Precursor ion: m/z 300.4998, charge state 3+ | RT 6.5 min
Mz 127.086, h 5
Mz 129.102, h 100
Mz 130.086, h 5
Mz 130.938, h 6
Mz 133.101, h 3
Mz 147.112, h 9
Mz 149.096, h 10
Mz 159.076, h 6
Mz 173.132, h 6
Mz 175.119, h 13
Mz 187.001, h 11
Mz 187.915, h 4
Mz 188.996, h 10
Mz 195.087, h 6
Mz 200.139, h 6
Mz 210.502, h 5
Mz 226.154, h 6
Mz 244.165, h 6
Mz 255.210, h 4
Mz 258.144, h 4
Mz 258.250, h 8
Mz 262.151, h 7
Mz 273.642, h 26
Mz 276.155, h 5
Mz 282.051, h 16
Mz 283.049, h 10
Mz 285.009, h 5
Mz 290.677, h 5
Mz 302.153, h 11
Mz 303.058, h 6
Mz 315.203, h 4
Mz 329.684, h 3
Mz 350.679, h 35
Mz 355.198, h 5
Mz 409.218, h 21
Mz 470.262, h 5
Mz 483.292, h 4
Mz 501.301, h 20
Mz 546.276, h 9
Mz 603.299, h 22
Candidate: AKPGHFSR, high
Mods: none; Chemical formula: C40H62N14O10; Theoretical neutral mass: 898.4773 Da; Mass error: +0.3 ppm; Matched intensity: 33%; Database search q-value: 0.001; Measured neutral mass: 898.478 Da; Order taken from the database: A1-K2
Assignments: 175.12 -> y1 | 200.14 -> b2 | 262.15 -> y2 | 273.64 -> y4++ | 302.15 -> y5++ | 350.68 -> y6++ | 409.22 -> y3 | 546.28 -> y4 | 603.30 -> y5

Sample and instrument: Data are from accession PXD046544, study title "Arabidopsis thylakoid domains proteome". Sample: Arabidopsis thaliana. The protein sample was treated with trypsin for digestion. The fragmentation method was HCD, and the measurements were made on Q Exactive.